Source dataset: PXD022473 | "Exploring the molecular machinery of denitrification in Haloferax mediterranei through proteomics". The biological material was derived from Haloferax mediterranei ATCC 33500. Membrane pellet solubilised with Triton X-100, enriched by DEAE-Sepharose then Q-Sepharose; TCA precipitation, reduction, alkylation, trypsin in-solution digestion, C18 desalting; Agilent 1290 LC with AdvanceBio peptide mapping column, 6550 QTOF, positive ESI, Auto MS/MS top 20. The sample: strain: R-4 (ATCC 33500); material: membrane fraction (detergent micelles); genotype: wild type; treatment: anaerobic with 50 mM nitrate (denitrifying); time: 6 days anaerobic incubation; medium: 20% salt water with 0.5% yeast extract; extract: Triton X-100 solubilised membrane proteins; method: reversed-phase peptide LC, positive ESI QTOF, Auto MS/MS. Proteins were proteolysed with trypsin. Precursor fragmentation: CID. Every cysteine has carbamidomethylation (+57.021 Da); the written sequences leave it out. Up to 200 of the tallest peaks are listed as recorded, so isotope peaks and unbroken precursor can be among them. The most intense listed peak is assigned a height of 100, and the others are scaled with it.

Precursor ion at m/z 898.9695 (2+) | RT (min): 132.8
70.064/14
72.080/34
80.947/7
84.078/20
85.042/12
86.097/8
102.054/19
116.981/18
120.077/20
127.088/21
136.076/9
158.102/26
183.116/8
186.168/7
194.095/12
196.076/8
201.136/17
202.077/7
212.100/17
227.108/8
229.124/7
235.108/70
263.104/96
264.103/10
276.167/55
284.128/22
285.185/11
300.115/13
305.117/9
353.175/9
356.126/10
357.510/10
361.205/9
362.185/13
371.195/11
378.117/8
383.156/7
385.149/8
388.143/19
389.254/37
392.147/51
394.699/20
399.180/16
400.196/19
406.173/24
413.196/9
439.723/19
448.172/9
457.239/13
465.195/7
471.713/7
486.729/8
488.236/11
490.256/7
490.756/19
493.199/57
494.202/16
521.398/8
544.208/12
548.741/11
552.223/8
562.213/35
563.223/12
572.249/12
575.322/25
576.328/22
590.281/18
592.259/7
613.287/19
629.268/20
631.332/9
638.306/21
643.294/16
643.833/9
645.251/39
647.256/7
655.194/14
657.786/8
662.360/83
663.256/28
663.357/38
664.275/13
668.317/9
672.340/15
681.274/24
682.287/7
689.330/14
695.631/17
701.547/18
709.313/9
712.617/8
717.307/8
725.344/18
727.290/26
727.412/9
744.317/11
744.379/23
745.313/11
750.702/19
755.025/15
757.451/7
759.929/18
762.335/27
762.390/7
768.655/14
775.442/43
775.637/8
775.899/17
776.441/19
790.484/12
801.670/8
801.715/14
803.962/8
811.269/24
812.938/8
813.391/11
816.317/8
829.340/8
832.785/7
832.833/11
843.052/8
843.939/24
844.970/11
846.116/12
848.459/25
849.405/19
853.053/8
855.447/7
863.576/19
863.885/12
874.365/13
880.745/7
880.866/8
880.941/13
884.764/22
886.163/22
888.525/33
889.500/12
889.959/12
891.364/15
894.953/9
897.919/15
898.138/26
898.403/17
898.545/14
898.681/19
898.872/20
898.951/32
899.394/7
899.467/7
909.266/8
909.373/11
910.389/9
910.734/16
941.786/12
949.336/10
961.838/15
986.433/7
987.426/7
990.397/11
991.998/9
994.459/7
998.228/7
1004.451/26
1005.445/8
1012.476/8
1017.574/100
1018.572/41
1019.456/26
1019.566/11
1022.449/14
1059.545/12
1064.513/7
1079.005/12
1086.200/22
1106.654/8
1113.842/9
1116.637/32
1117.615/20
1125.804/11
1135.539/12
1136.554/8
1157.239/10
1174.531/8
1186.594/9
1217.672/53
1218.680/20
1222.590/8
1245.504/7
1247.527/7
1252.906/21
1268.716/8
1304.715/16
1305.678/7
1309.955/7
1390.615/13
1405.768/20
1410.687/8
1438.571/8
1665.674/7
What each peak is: 72.080 immonium V, 86.097 immonium L/I, 102.054 immonium E, 235.108 a2, 263.104 b2, 276.167 y2, 389.254 y3, 392.147 b3, 465.195 a4, 493.199 b4, 494.202 b4 M+1, 562.213 b5-18, 575.322 y4, 662.360 y5, 663.256 b6-18, 681.274 b6, 762.335 b7-18, 775.442 y6, 776.441 y6 M+1, 888.525 y7, 889.959 p-18^2, 891.364 b8-18, 898.951 p^2, 909.373 b8, 1004.451 b9-18, 1017.574 y8, 1018.572 y8 M+1, 1019.566 y8 M+2, 1022.449 b9, 1116.637 y9, 1135.539 b10, 1217.672 y10, 1218.680 y10 M+1, 1222.590 b11, 1304.715 y11, 1405.768 y12
Proposed sequence: DFETSTVEIISWLTR
Confidence in the match: probable
PTMs: none | Precursor mass error: +14.0 ppm | Bonds covered: 12 of 14 | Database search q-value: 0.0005 | From protein: Mechanosensitive ion channel (mscS, I3R5E9) | Protein positions: 86-100 | Neutral mass: 1795.924 Da